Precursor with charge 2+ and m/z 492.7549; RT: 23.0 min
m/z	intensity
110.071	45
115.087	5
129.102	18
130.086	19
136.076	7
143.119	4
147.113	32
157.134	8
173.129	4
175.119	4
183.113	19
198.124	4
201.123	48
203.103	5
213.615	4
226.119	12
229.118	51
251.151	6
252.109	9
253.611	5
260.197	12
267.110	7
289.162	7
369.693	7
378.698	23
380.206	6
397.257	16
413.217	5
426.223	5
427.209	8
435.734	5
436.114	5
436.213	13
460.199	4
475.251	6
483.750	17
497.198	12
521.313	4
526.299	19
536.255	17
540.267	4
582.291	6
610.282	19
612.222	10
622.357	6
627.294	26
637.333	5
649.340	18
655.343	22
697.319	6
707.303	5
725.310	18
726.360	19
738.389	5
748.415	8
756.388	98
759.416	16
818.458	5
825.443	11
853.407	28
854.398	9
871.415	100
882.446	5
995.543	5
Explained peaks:
ion	m/z
y1+ +K	147.113
y2+ +L	260.197
y3+ +H	397.257
y4+ +E	526.299
y5+ +E	655.343
y6+ +T	756.388
y6++	378.698
y7+ +D	871.415
y7++	436.213
b2+ +LD	229.118
b6+	725.310
y1-H2O+	129.102
y1-NH3+	130.086
y5-H2O+	637.333
y6-H2O++	369.693
y7-H2O+	853.407
y7-NH3+	854.398
y7-H2O++	427.209
b6-H2O+	707.303
a2+	201.123
a6+	697.319
prec-H2O++	483.750
internal HL	251.151
internal EH	267.110
internal TEEH	497.198
imm(H)	110.071
Peptide call: LDTEEHLK
Confidence: 0.99
Mass error: +2.9 ppm; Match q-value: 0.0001; From protein: Polyribonucleotide nucleotidyltransferase 1, mitochondrial (Pnpt1, G3V6G7); Location: 318-325; Protein's organism: Rattus norvegicus; Observed mass: 983.495 Da; Order taken from the database: none
Likely co-fragmented peptide: HNVQGIVVSNHGGR [z=3] - y1+ 175.119, b2+ 252.109, y3+ 289.162, y4+ 426.223, b5+ 536.255, y5+ 540.267, y6+ 627.294, b6+ 649.340, y7+ 726.360, b7+ 748.415, y10+ 995.543

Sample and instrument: Origin (species): Rattus norvegicus. Sample conditions: strain: BXH6 recombinant inbred; material: liver; genotype: Tuft1 nonsense mutant. The peptides result from digestion with trypsin. How were the spectra acquired? On Orbitrap Exploris 480, using HCD.